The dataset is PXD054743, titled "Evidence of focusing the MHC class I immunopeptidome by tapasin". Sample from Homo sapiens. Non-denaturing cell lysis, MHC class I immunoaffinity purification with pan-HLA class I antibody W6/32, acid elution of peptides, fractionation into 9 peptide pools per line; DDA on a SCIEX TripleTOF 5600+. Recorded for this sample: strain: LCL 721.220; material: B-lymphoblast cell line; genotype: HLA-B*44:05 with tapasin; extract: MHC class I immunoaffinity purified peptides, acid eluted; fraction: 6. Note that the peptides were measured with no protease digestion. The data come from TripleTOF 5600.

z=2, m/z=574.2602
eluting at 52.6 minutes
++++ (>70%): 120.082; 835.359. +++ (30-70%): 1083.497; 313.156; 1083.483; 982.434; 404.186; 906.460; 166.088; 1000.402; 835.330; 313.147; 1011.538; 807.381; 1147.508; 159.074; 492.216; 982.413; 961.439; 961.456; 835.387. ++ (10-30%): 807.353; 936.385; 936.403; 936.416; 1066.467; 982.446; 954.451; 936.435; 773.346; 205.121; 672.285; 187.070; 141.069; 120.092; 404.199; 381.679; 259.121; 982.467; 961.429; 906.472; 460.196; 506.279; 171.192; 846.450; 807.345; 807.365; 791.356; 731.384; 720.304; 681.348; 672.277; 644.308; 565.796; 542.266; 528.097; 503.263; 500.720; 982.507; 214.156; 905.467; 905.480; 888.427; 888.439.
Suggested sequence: GEDDRVYFF (firm)
Modified residues: none | Monoisotopic mass: 1146.4982 Da | Matched intensity: 29% | Backbone bonds with an ion: 5 of 8 | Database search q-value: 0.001 | Measured neutral mass: 1146.506 Da
Explained peaks: Imm-F at 120.082, b(7) at 835.359, y(2) at 313.156, b(8) at 982.434, y(1) at 166.088, prec at 1147.508, a(2) at 159.074, y(7) at 961.439, b(6) at 672.285, b(2) at 187.070, a(7) at 807.365, y(5) at 731.384